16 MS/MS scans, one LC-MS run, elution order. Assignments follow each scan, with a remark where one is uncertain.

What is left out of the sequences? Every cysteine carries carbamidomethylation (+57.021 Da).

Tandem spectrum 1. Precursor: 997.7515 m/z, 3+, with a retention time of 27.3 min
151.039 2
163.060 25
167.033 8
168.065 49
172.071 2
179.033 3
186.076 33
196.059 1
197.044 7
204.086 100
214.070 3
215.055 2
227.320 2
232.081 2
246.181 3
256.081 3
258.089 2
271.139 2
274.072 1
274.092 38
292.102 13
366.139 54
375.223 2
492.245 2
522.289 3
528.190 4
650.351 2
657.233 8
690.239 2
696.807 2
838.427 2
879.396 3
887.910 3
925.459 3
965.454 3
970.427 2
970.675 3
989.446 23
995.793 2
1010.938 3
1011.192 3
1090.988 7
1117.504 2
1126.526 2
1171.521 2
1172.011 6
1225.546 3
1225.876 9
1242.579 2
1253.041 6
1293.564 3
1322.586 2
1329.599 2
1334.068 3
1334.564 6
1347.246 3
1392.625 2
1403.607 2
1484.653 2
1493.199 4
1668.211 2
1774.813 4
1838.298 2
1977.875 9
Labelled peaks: y2 246.181; y3 375.223; y4 522.289; y5 650.351; y7 838.427; y8 925.459; y10 1126.526; HexNAc-2H2O oxonium 168.065; HexNAc-H2O oxonium 186.076; HexNAc oxonium 204.086; HexHexNAc oxonium 366.139; Hex2HexNAc oxonium 528.190; Y0(2+) 887.910; Y1(2+) 989.446; Y2(2+) 1090.988; Y3(2+) 1172.011; Y4(2+) 1253.041; Y5(2+) 1334.068; Y0 1774.813; Y1 1977.875; Y5(2+) isotope 1334.564
Putative peptide: FSDGLESNSSTQFEVK carrying about 1216 Da of N-glycan of unsettled composition (prob. 0.90)

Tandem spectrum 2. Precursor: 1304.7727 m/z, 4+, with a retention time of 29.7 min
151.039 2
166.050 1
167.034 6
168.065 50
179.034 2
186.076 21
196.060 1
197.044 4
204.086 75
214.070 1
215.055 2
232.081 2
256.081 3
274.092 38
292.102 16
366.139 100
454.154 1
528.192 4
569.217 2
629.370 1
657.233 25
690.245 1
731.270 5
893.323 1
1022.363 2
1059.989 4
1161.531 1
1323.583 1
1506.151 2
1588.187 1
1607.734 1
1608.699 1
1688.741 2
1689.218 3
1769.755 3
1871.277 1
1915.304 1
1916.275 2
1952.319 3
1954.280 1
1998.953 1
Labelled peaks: nothing assigned
Putative peptide: unassigned

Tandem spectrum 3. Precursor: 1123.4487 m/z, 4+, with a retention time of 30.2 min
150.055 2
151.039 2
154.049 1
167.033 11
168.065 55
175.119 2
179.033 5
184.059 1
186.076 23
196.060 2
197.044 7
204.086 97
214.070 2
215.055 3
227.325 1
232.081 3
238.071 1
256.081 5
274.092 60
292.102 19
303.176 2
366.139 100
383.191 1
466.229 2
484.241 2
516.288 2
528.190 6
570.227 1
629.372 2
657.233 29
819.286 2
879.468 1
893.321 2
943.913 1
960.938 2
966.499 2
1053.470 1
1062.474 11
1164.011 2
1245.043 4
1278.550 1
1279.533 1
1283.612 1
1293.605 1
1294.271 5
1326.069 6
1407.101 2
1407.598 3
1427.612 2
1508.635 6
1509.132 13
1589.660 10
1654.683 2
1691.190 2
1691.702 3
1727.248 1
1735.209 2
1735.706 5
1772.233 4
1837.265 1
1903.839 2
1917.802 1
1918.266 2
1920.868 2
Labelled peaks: y1 175.119; y2 303.176; y4 516.288; y5 629.372; y7 879.468; y8 966.499; HexNAc-2H2O oxonium 168.065; HexNAc-H2O oxonium 186.076; HexNAc oxonium 204.086; NeuAc-H2O oxonium 274.092; NeuAc oxonium 292.102; HexHexNAc oxonium 366.139; Hex2HexNAc oxonium 528.190; HexHexNAcNeuAc oxonium 657.233; Y0(2+) 960.938; Y1(2+) 1062.474; Y2(2+) 1164.011; Y3(2+) 1245.043; Y4(2+) 1326.069; Y5(2+) 1407.101; Y0 1920.868; Y5(2+) isotope 1407.598
Putative peptide: QNQCFYNSSYLNVQR with an N-glycan of composition HexNAc5Hex6NeuAc2 (+2569.905 Da) (unlocalised) (prob. 0.90)

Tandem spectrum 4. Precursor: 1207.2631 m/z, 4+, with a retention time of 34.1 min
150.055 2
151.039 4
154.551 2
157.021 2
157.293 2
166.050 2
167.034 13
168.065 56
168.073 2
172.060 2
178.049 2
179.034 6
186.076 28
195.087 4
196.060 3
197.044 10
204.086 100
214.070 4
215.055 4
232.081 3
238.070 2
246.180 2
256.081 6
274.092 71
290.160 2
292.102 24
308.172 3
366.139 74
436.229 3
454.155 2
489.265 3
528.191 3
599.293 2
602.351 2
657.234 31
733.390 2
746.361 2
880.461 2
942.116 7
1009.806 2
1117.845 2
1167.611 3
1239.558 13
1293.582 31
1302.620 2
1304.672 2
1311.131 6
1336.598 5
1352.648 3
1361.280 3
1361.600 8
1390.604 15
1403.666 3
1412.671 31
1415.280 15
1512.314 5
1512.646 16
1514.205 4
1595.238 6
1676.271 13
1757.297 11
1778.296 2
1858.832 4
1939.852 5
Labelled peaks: y2 246.180; y4 489.265; y5 602.351; y6 733.390; y7 880.461; y10 1167.611; y11 1304.672; b2 195.087; b3 308.172; b4 436.229; b5 599.293; b6 746.361; b3-H2O 290.160; HexNAc-2H2O oxonium 168.065; HexNAc-H2O oxonium 186.076; HexNAc oxonium 204.086; NeuAc-H2O oxonium 274.092; NeuAc oxonium 292.102; HexHexNAc oxonium 366.139; Hex2HexNAc oxonium 528.191; HexHexNAcNeuAc oxonium 657.234; Y1(3+) 942.116; Y2(3+) 1009.806; Y4(3+) 1117.845; Y0(2+) 1311.131; Y1(2+) 1412.671; Y2(2+) 1514.205; Y3(2+) 1595.238; Y4(2+) 1676.271; Y5(2+) 1757.297
Putative peptide: HGIQYFNN[Glycan:HexNAc4Hex5NeuAc2]NTQHSSLFMLNEVK (prob. 0.90)
Mass error: +0.3 ppm
Bond coverage: 12 of 21

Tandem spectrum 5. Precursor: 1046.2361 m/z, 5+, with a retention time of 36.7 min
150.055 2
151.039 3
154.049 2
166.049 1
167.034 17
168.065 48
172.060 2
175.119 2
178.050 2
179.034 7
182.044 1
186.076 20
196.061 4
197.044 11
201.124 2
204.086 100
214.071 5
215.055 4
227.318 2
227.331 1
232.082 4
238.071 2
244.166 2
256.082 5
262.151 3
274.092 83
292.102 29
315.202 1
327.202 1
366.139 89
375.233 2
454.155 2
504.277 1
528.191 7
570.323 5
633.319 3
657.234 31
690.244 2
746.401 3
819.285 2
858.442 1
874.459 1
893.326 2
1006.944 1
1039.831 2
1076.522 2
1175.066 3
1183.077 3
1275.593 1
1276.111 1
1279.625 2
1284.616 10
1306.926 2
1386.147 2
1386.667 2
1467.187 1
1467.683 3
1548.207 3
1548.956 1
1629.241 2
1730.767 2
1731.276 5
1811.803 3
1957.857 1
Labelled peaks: y1 175.119; y2 262.151; y3 375.233; y4 504.277; y5 633.319; y6 746.401; y7 874.459; y11 1279.625; b4 327.202; b9 858.442; HexNAc-2H2O oxonium 168.065; HexNAc-H2O oxonium 186.076; HexNAc oxonium 204.086; NeuAc-H2O oxonium 274.092; NeuAc oxonium 292.102; HexHexNAc oxonium 366.139; Hex2HexNAc oxonium 528.191; HexHexNAcNeuAc oxonium 657.234; Y0(2+) 1183.077; Y1(2+) 1284.616; Y2(2+) 1386.147; Y3(2+) 1467.187; Y4(2+) 1548.207; Y5(2+) 1629.241; internal IS 201.124; Y3(2+) isotope 1467.683
Putative peptide: AALAAFNAQNN[Glycan:HexNAc5Hex6NeuAc3]GSNFQLEEISR isolated at M+1 (prob. 0.90)
Bond coverage: 10 of 21

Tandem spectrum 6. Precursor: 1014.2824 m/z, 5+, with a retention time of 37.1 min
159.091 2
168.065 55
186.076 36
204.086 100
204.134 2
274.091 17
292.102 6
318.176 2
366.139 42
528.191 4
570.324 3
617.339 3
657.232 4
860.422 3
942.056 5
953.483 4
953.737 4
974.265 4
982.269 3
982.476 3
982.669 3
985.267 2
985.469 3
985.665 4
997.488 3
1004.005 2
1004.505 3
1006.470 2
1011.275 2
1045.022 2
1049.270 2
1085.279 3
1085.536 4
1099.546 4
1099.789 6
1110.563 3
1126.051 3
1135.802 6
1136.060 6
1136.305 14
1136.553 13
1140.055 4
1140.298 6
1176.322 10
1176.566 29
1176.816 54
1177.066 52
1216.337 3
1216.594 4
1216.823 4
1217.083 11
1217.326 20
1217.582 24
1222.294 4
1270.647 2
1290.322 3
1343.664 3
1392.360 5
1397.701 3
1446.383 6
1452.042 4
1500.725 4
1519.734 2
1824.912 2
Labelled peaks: y2 204.134; y3 318.176; y5 617.339; y7 860.422; y8 997.488; y9 1110.563; y15(3+) 570.324; b10 1217.582; b16-NH3(2+) 953.483; HexNAc-2H2O oxonium 168.065; HexNAc-H2O oxonium 186.076; HexNAc oxonium 204.086; HexHexNAc oxonium 366.139; Hex2HexNAc oxonium 528.191; Y3(4+) 1004.005; Y4(3+) 1392.360; Y5(3+) 1446.383; W immonium 159.091
Putative peptide: TKPREEQFNSTYRVVSVLTVLHQDWLNGK with an N-glycan of about 1623 Da, composition not settled (prob. 0.90)

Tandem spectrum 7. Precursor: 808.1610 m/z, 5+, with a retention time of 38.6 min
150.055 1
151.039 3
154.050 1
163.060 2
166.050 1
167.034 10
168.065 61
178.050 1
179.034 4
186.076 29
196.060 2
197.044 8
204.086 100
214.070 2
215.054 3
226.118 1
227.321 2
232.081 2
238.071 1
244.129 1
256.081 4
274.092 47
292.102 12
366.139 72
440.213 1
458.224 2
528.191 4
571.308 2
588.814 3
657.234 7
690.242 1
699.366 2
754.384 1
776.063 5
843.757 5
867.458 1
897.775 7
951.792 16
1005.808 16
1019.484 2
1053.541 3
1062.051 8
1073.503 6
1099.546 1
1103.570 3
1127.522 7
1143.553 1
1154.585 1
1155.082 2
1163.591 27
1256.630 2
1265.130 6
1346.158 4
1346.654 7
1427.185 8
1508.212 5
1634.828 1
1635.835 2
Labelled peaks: y6 754.384; y7 867.458; b4 458.224; b5 571.308; b6 699.366; b10 1143.553; b11 1256.630; b14 1634.828; y2-NH3 244.129; b4-H2O 440.213; HexNAc-2H2O oxonium 168.065; HexNAc-H2O oxonium 186.076; HexNAc oxonium 204.086; NeuAc-H2O oxonium 274.092; NeuAc oxonium 292.102; HexHexNAc oxonium 366.139; Hex2HexNAc oxonium 528.191; HexHexNAcNeuAc oxonium 657.234; Y1(3+) 776.063; Y2(3+) 843.757; Y3(3+) 897.775; Y4(3+) 951.792; Y5(3+) 1005.808; Y0(2+) 1062.051; Y1(2+) 1163.591; Y2(2+) 1265.130; Y3(2+) 1346.158; Y4(2+) 1427.185; Y5(2+) 1508.212; Y3(2+) isotope 1346.654; b14 isotope 1635.835
Putative peptide: VDKDLQSLEDILHQVEN[Glycan:HexNAc4Hex5NeuAc1]K (prob. 0.90)
Mass error: +0.2 ppm
Bond coverage: 7 of 17

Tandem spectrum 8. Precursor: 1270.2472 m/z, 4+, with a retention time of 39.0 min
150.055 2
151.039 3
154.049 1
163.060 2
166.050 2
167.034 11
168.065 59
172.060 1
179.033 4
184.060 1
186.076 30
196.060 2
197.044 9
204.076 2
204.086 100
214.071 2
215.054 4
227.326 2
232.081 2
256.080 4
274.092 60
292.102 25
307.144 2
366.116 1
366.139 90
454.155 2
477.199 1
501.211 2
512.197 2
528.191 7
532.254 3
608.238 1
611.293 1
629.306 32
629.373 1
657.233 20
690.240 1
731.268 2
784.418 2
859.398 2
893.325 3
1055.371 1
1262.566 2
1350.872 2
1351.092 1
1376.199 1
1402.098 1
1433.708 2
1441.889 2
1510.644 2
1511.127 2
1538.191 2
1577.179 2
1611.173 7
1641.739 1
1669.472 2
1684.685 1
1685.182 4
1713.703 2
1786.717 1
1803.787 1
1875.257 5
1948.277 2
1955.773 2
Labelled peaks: nothing assigned
Putative peptide: not identified

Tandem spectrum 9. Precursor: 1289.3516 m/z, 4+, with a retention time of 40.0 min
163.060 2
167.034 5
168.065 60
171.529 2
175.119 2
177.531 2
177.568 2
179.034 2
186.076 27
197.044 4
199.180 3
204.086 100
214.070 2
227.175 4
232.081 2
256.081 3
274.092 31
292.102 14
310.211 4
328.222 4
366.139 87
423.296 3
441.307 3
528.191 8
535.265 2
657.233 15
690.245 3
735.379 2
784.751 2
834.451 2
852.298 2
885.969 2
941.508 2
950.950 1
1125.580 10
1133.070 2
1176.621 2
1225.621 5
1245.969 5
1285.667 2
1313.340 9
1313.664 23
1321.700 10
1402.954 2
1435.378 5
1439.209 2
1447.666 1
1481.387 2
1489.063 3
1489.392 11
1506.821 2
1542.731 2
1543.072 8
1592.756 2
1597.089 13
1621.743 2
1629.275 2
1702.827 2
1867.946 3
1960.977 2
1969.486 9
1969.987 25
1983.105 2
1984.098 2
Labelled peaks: y1 175.119; y4 535.265; y6 735.379; y7 834.451; y10 1125.580; y12 1321.700; y14 1506.821; y16(2+) 885.969; y22(2+) 1225.621; b2 227.175; b3 328.222; b4 441.307; b8 941.508; b11 1285.667; b3-H2O 310.211; b4-H2O 423.296; a2 199.180; HexNAc-2H2O oxonium 168.065; HexNAc-H2O oxonium 186.076; HexNAc oxonium 204.086; HexHexNAc oxonium 366.139; Hex2HexNAc oxonium 528.191; Y1(3+) 1313.340; Y4(3+) 1489.063; Y5(3+) 1543.072; Y0(2+) 1867.946; Y1(2+) 1969.486; Y1(3+) isotope 1313.664; Y4(3+) isotope 1489.392; Y1(2+) isotope 1969.987
Putative peptide: IITILEEEMNVSVCGLYTYGKPVPGHVTVSICR, glycosylated (about 1419 Da of glycan, composition uncertain) (prob. 0.90)

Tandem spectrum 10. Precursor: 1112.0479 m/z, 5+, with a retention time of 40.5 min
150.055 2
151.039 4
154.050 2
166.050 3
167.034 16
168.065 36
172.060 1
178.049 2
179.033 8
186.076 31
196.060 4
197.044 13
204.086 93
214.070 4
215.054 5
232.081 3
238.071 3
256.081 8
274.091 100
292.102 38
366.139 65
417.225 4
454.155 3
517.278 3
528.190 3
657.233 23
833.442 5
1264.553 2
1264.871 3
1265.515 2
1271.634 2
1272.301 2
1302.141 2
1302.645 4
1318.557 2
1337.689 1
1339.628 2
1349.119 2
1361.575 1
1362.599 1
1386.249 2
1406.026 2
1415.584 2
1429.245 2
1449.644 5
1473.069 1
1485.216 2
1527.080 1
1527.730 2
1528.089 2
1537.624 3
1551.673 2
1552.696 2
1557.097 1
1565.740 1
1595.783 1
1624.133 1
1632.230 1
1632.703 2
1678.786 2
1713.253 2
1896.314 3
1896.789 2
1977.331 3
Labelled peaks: nothing assigned
Putative peptide: unidentified

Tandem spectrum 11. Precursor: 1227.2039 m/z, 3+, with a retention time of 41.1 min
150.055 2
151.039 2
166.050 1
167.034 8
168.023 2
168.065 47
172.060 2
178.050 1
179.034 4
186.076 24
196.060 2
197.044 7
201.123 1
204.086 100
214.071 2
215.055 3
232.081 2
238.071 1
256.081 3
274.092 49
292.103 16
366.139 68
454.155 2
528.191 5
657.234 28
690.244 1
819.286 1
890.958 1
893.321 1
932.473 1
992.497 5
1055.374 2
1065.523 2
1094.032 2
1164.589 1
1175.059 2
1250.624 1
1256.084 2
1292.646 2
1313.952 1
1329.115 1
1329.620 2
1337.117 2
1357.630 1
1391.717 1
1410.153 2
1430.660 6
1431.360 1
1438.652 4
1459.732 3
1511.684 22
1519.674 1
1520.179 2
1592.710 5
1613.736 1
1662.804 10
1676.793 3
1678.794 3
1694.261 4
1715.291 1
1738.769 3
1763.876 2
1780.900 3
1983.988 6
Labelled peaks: b10 1164.589; b11 1292.646; b12 1391.717; a2 201.123; HexNAc-2H2O oxonium 168.065; HexNAc-H2O oxonium 186.076; HexNAc oxonium 204.086; NeuAc-H2O oxonium 274.092; NeuAc oxonium 292.103; HexHexNAc oxonium 366.139; Hex2HexNAc oxonium 528.191; HexHexNAcNeuAc oxonium 657.234; Y0(2+) 890.958; Y1(2+) 992.497; Y1+Fuc(2+) 1065.523; Y2(2+) 1094.032; Y3(2+) 1175.059; Y4(2+) 1256.084; Y5(2+) 1337.117; Y0 1780.900; Y1 1983.988
Putative peptide: DLQSLEDILHQVEN[Glycan:HexNAc4Hex4Fuc1NeuAc1]K isolated at M+1 (prob. 0.90)
Bond coverage: 3 of 14

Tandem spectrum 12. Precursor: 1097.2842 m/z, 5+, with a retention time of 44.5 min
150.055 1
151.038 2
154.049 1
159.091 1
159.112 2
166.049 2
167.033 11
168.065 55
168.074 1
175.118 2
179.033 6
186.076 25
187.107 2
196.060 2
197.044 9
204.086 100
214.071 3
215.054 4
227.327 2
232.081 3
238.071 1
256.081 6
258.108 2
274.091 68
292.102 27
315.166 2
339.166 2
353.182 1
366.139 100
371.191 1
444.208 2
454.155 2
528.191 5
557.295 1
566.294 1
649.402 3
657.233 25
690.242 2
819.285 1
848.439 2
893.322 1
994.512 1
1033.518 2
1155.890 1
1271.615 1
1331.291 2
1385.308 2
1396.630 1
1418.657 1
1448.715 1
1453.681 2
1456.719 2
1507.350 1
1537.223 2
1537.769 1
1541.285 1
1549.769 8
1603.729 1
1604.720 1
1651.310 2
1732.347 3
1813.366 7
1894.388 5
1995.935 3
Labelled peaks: y1 175.118; y5 649.402; y8 994.512; b2 187.107; b3 315.166; b4 444.208; b5 557.295; a2 159.112; HexNAc-2H2O oxonium 168.065; HexNAc-H2O oxonium 186.076; HexNAc oxonium 204.086; NeuAc-H2O oxonium 274.091; NeuAc oxonium 292.102; HexHexNAc oxonium 366.139; Hex2HexNAc oxonium 528.191; HexHexNAcNeuAc oxonium 657.233; Y1(3+) 1033.518; Y1(2+) 1549.769; Y2(2+) 1651.310; Y3(2+) 1732.347; Y4(2+) 1813.366; Y5(2+) 1894.388; internal QE 258.108; internal QEI-H2O 353.182; internal QEI 371.191
Putative peptide: SVQEIQATFFYFTPNKTEDTIFLR carrying about 2587 Da of N-glycan of unsettled composition (prob. 0.90)

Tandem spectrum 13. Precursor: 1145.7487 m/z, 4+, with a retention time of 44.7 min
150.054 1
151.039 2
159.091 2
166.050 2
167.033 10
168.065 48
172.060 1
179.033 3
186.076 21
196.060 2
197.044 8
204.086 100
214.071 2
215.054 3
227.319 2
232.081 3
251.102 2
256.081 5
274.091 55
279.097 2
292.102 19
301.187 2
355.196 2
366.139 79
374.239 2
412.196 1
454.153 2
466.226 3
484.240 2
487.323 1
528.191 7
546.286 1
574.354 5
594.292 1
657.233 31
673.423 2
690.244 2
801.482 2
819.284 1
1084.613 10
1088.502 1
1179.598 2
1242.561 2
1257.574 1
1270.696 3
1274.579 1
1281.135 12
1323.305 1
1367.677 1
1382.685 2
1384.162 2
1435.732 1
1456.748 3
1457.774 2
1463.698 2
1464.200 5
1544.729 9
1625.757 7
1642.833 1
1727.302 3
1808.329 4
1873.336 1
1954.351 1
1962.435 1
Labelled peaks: y3 374.239; y4 487.323; y5 574.354; y6 673.423; y7 801.482; y9 1084.613; y10 1270.696; y12 1456.748; y13 1642.833; b11 1088.502; b12 1274.579; HexNAc-2H2O oxonium 168.065; HexNAc-H2O oxonium 186.076; HexNAc oxonium 204.086; NeuAc-H2O oxonium 274.091; NeuAc oxonium 292.102; HexHexNAc oxonium 366.139; Hex2HexNAc oxonium 528.191; HexHexNAcNeuAc oxonium 657.233; Y0(2+) 1179.598; Y1(2+) 1281.135; Y3(2+) 1463.698; Y4(2+) 1544.729; Y5(2+) 1625.757; internal PWQ 412.196; W immonium 159.091; Y3(2+) isotope 1464.200
Putative peptide: IVGGTNSSWGEWPWQVSLQVK, glycosylated (about 2222 Da of glycan, composition uncertain) (prob. 0.90)

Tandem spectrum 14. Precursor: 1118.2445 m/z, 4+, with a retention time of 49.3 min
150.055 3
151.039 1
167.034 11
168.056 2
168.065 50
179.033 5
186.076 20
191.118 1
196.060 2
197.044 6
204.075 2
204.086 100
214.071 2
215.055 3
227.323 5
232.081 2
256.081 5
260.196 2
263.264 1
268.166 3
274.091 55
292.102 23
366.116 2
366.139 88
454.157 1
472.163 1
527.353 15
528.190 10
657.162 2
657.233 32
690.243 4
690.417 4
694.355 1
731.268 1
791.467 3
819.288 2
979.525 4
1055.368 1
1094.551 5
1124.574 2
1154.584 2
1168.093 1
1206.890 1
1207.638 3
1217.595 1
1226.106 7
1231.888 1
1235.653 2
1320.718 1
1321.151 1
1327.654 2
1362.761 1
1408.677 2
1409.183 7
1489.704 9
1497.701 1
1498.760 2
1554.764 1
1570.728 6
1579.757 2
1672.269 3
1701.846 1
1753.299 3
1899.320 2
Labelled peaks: y2 260.196; y5 527.353; y6 690.417; y7 791.467; y9 979.525; y10 1094.551; y11 1207.638; y12 1320.718; y15 1701.846; b6 694.355; b10 1154.584; a2 191.118; HexNAc-2H2O oxonium 168.065; HexNAc-H2O oxonium 186.076; HexNAc oxonium 204.086; NeuAc-H2O oxonium 274.091; NeuAc oxonium 292.102; HexHexNAc oxonium 366.139; Hex2HexNAc oxonium 528.190; HexHexNAcNeuAc oxonium 657.233; Y0(2+) 1124.574; Y1(2+) 1226.106; Y2(2+) 1327.654; Y3(2+) 1408.677; Y4(2+) 1489.704; Y5(2+) 1570.728; internal PGI 268.166; Y3(2+) isotope 1409.183
Putative peptide: AFITNFSM[Oxidation]IIDGMTYPGIIK, glycosylated (about 2222 Da of glycan, composition uncertain) (prob. 0.90)

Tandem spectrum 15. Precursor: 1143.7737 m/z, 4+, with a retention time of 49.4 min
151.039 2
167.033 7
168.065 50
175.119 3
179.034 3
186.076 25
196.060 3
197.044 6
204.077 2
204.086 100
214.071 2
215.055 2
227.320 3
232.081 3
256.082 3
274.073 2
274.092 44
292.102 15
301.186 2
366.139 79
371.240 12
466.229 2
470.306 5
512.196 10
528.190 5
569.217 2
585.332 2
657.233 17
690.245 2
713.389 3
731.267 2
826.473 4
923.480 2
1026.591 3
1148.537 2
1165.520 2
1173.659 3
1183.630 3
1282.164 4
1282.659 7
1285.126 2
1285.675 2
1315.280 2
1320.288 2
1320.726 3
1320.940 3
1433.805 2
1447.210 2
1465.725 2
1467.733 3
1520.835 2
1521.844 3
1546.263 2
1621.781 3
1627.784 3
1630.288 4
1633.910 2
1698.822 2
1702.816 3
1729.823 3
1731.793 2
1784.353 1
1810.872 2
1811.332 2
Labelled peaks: y1 175.119; y3 371.240; y4 470.306; y5 585.332; y6 713.389; y7 826.473; y9 1026.591; y10 1173.659; y11 1320.726; y12 1433.805; y13 1520.835; y14 1633.910; HexNAc-2H2O oxonium 168.065; HexNAc-H2O oxonium 186.076; HexNAc oxonium 204.086; NeuAc-H2O oxonium 274.092; NeuAc oxonium 292.102; HexHexNAc oxonium 366.139; HexHexNAcFuc oxonium 512.196; Hex2HexNAc oxonium 528.190; HexHexNAcNeuAc oxonium 657.233; Y1(2+) 1183.630; Y4(2+) 1447.210; y13 isotope 1521.844
Putative peptide: VSNQTLSLFFTVLQDVPVR carrying about 2409 Da of N-glycan of unsettled composition (prob. 0.90)

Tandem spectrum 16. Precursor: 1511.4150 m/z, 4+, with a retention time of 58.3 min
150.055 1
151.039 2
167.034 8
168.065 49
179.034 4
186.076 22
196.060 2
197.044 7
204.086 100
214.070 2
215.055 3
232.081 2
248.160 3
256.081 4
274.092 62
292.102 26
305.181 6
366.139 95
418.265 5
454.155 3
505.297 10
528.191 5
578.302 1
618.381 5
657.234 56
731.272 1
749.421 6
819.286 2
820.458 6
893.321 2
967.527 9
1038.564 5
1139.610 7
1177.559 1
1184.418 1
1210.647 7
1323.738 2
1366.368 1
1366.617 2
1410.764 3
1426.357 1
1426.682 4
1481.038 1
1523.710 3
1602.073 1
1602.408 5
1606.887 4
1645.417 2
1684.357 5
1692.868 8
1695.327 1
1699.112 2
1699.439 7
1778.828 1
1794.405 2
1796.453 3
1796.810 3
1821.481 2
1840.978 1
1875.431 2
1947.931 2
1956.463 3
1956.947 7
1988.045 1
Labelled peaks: y2 248.160; y3 305.181; y4 418.265; y5 505.297; y6 618.381; y7 749.421; y8 820.458; y9 967.527; y10 1038.564; y11 1139.610; y12 1210.647; y13 1323.738; y14 1410.764; y16 1606.887; y18 1840.978; y19 1988.045; b5 578.302; b11-NH3 1177.559; HexNAc-2H2O oxonium 168.065; HexNAc-H2O oxonium 186.076; HexNAc oxonium 204.086; NeuAc-H2O oxonium 274.092; NeuAc oxonium 292.102; HexHexNAc oxonium 366.139; Hex2HexNAc oxonium 528.191; HexHexNAcNeuAc oxonium 657.234; Y1(2+) 1692.868; Y2(2+) 1794.405; Y3(2+) 1875.431; Y4(2+) 1956.463
Putative peptide: QLAHQSN[Glycan:HexNAc5Hex6NeuAc3]STNIFFSPVSIATAFAMLSLGTK (prob. 0.90)
Mass error: +0.5 ppm
Bond coverage: 17 of 29

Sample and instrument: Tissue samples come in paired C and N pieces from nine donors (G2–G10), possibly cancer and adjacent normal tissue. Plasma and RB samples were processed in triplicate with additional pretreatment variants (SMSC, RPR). Sample conditions: material: plasma. Digestion: trypsin. Method used for fragmentation: HCD.